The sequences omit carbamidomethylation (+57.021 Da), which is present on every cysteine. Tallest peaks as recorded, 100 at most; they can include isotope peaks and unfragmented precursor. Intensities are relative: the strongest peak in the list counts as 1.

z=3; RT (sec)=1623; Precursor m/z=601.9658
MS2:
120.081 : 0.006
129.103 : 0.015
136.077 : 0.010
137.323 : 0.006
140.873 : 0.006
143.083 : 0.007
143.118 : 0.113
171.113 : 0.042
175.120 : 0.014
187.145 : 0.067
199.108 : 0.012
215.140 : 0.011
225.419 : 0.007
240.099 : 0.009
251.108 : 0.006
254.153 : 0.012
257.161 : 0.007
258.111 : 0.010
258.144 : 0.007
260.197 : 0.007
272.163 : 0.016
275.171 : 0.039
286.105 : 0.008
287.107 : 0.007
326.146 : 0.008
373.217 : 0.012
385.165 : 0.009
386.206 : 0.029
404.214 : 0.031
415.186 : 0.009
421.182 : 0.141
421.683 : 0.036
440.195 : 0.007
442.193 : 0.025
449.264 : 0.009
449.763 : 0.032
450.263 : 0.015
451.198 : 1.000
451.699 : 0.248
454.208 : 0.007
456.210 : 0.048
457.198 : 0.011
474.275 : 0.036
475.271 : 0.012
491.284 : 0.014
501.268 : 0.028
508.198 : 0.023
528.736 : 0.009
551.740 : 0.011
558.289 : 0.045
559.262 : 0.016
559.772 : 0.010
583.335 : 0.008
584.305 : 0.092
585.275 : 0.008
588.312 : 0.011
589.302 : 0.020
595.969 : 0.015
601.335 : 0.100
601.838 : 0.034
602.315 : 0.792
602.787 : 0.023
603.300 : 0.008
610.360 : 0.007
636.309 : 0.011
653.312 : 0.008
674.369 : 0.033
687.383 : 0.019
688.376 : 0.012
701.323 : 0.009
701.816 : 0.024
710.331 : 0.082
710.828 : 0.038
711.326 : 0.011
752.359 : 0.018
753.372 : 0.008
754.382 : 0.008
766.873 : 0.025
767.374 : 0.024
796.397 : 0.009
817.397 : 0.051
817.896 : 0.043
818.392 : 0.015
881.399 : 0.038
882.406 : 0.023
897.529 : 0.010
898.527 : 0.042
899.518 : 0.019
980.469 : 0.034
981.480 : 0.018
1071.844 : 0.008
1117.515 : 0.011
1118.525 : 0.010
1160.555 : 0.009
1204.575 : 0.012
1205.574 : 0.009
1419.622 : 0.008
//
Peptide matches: {"GITINTSHVEYDTPTR": "99%"}
PTMs: none
Formula: C77H122N22O28
Calculated mass: 1802.8799 Da
Error: -2.4 ppm
Explained intensity: 20%
Cleavages seen: 13 of 15
Annotation: imm. Y = 136.08, a2 = 143.12, b2 = 171.11, y1 = 175.12, b3-H2O = 254.15, b3 = 272.16, int(TSH) = 326.15, y3 = 373.22, int(DTPT) = 415.19, y4 = 474.28, y9^2+ = 559.26, y5 = 589.30, precursor-H2O^3+ = 595.97, y11^2+ = 653.31, y12-H2O^2+ = 701.32, y12-NH3^2+ = 701.82, y12^2+ = 710.33, y12^2+ M+1 = 710.83, y12^2+ M+2 = 711.33, y6 = 752.36, y13^2+ = 766.87, y13^2+ M+1 = 767.37, y14^2+ = 817.40, y14^2+ M+1 = 817.90, y14^2+ M+2 = 818.39, y7 = 881.40, y7 M+1 = 882.41, y8 = 980.47, y8 M+1 = 981.48, y9 = 1117.52, y9 M+1 = 1118.53, y10 = 1204.58, y10 M+1 = 1205.57

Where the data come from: The protein sample was treated with trypsin for digestion. Instrument: LTQ Orbitrap Elite, HCD.